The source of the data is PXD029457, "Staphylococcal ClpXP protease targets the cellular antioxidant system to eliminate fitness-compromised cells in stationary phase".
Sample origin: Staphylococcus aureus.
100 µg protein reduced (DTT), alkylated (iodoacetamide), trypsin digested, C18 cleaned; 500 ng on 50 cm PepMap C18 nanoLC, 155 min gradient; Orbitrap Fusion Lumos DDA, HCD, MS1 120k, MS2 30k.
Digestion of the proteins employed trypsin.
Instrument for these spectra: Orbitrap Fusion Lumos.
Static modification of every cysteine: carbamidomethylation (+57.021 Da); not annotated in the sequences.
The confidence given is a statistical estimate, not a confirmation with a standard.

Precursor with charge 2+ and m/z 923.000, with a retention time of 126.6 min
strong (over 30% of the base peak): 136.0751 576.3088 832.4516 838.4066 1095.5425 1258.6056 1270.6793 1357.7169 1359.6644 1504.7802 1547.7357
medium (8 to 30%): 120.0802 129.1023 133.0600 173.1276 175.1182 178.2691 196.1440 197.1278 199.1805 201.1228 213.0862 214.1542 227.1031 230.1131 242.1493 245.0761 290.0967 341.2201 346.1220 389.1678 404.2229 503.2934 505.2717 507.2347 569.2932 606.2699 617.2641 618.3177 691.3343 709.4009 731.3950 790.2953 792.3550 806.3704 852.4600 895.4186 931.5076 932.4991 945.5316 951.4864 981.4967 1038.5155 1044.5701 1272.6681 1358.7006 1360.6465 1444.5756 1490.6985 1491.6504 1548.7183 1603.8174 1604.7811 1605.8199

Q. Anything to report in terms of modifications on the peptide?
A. No.

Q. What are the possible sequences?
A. QIVFSPEILSWIEQR [98%]

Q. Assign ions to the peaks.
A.
175.1182  y1
731.3950  y5
931.5076  y7
1044.5701  y8
1270.6793  y10
1357.7169  y11
1504.7802  y12
1603.8174  y13
242.1493  b2
341.2201  b3
214.1542  a2
120.0802  F immonium

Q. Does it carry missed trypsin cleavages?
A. The peptide contains none.

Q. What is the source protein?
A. Isopentenyl-diphosphate delta-isomerase (fni, P58052), residues 328 to 342; number of other genes with the same peptide: 1.

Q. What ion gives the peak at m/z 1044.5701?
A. The signal at m/z 1044.5701 is annotated y8: the last 8 residues (ILSWIEQR), charge 1+.